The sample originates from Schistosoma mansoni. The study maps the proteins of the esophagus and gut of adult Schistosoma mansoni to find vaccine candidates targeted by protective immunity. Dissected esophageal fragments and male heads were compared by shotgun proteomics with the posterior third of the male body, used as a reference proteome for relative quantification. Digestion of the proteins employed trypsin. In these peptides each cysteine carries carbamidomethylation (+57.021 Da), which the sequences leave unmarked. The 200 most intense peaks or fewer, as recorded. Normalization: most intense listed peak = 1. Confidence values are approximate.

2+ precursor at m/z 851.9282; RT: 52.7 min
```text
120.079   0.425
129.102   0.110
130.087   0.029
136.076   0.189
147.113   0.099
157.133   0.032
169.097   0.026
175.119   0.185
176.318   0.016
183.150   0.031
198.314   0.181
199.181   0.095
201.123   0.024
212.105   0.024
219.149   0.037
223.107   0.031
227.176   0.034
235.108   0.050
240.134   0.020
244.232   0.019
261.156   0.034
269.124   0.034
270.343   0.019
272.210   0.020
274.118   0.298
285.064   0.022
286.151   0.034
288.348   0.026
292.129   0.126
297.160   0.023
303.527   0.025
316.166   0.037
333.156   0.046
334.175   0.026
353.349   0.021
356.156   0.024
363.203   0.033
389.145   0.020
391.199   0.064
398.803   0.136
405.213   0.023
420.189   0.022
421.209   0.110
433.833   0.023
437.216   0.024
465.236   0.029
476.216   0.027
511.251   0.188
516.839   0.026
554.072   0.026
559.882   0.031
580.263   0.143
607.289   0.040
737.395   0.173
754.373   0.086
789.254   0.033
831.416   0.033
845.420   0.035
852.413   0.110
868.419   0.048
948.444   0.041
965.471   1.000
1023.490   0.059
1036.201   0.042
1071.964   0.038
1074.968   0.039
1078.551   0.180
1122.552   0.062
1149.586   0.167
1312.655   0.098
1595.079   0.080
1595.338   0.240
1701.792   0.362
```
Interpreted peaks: 147.11 y1 +K; 261.16 y2 +N; 511.25 y4 +SY; 754.37 y7 +GSV; 868.42 y8 +N; 965.47 y9 +P; 1078.55 y10 +L; 1149.59 y11 +A; 1312.66 y12 +Y; 292.13 b3 +GSF; 391.20 b4 +V; 129.10 y1-H2O; 130.09 y1-NH3; 948.44 y9-NH3; 274.12 b3-H2O; 607.29 b6-H2O; 363.20 a4; 212.11 int PN; 235.11 int SF; 269.12 int PNG; 316.17 int SFV-H2O; 334.18 int SFV; 356.16 int PNGS; 120.08 imm. F; 136.08 imm. Y
Top hit: GSFVYALPNGSVSYNK (0.99)
Modifications: none | Molecular formula: C78H115N19O24 | Theoretical neutral mass: 1701.8362 Da | Error: +3.3 ppm | Matched intensity: 54% | Cleavages seen: 10 of 15 | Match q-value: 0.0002 | Protein: Proteasome activator PA28-gamma (PA28-gamma, C1LZ83) | Taxon: Schistosoma mansoni